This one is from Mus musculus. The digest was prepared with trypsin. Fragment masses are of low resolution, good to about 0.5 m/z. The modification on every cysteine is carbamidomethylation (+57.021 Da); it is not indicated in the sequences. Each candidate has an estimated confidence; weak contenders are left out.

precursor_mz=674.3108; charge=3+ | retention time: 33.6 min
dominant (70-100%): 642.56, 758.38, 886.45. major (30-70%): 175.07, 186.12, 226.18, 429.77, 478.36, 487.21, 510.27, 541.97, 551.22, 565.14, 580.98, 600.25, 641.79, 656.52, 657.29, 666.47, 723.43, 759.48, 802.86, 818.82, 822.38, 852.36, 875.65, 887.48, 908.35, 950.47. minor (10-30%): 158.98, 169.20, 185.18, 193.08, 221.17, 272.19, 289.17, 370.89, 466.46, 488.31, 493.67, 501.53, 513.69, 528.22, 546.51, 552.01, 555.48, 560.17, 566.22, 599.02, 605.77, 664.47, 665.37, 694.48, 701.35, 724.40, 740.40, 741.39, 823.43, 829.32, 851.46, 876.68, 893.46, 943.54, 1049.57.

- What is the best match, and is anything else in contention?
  {"YGPKGYGYGQGAGTLNM[+15.9949]DR": "99%"}

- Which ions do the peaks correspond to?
  175.07 → y1+
193.08 → a2+
221.17 → b2+
272.19 → y2-H2O+
551.22 → y4+
565.14 → b11++
600.25 → b12++
664.47 → y5+
666.47 → b6+
723.43 → b7+
724.40 → b7+ isotope
822.38 → y7+
823.43 → y7+ isotope
852.36 → y16++
886.45 → b8+
887.48 → b8+ isotope
893.46 → y8+
943.54 → b9+
950.47 → y9+